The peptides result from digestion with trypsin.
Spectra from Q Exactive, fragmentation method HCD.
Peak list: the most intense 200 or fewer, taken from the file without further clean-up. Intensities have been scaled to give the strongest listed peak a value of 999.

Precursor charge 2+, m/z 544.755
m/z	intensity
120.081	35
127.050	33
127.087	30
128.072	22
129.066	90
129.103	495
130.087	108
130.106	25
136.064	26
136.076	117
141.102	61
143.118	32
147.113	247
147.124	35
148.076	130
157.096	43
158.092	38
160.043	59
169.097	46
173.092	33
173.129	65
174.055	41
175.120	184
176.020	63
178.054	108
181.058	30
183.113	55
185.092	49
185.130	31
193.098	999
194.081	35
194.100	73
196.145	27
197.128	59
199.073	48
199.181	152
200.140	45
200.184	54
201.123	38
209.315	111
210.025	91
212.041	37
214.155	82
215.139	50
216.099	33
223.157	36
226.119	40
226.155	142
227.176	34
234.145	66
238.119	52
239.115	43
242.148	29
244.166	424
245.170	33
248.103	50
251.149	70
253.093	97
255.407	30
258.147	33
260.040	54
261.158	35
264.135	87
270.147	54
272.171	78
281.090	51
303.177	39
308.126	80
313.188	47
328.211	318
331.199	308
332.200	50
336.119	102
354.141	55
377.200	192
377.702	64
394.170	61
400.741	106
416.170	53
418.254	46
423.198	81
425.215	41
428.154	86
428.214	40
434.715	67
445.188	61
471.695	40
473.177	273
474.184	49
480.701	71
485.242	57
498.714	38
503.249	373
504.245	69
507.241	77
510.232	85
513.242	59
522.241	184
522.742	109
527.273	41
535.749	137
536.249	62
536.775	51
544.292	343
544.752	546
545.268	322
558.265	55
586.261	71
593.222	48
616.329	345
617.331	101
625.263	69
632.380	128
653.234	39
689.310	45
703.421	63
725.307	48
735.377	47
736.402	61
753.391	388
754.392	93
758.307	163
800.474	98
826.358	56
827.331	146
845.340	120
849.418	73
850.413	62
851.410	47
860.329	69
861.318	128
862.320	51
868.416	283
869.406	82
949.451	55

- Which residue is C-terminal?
  K, lysine.

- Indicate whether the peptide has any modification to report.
  Yes - carbamidomethylation on the N-terminus.

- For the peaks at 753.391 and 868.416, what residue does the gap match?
  The residue matching the gap of 115.025 is aspartate (D), residue mass 115.027.

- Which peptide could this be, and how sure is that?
  1. [Carbamidomethyl]-YDHLGDSPK (90%)

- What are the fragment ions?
  129.103 -> y1-H2O, 130.087 -> y1-NH3, 130.106 -> y1-H2O iso1, 136.076 -> immonium Y, 147.113 -> y1, 157.096 -> internal SP-CO, 185.092 -> internal SP, 193.098 -> a1, 194.100 -> a1 iso1, 223.157 -> internal HL-CO, 226.155 -> y2-H2O, 244.166 -> y2, 245.170 -> y2 iso1, 251.149 -> internal HL, 253.093 -> internal DH, 308.126 -> a2, 313.188 -> y3-H2O, 331.199 -> y3, 332.200 -> y3 iso1, 336.119 -> b2, 377.200 -> y7^2, 377.702 -> y7^2 iso1, 423.198 -> internal DHLG, 428.214 -> y4-H2O, 434.715 -> y8^2, 445.188 -> a3, 471.695 -> b8^2, 473.177 -> b3, 474.184 -> b3 iso1, 485.242 -> y5-H2O, 503.249 -> y5, 535.749 -> prec-H2O^2, 536.249 -> prec-H2O^2 iso1, 544.752 -> prec^2, 558.265 -> a4, 586.261 -> b4, 616.329 -> y6, 617.331 -> y6 iso1, 625.263 -> b5-H2O, 735.377 -> y7-H2O, 753.391 -> y7, 754.392 -> y7 iso1, 758.307 -> b6, 827.331 -> b7-H2O, 845.340 -> b7, 868.416 -> y8

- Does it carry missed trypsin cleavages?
  The peptide contains none.

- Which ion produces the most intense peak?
  That's a1 at m/z 193.098, in other words the first residue (Y), charge 1+, minus CO.

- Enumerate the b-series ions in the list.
  b2, b3, b4, b6, b7 and b8.